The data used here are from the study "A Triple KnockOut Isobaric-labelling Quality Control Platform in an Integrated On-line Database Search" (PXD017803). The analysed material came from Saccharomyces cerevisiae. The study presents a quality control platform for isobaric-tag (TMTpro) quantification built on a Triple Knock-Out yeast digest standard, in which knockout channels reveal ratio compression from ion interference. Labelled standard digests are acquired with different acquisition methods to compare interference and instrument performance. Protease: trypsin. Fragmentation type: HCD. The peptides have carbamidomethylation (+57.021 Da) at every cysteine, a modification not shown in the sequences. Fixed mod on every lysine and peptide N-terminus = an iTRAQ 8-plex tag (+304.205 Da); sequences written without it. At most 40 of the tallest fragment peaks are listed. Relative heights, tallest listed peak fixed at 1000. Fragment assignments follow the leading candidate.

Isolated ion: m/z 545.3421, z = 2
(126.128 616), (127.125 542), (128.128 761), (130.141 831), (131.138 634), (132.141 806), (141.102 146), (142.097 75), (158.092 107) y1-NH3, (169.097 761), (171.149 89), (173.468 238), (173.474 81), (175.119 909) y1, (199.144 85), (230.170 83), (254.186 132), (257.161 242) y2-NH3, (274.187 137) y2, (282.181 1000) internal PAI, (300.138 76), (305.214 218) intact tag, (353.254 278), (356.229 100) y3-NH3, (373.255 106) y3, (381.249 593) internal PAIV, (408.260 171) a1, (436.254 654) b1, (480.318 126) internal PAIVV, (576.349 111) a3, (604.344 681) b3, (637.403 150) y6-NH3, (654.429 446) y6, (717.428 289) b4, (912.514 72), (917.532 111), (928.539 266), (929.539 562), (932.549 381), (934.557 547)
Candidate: MPAIVVR (99%)
Molecular formula: C42[13C]7H88N13[15N]O11S
Intensity explained: 42%
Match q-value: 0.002
Protein match: Large ribosomal subunit protein uL14A (RPL23A, P0CX41)
Taxon: Saccharomyces cerevisiae
Specificity: one end was not made by the enzyme
Residues whose order the peaks leave open: P2-A3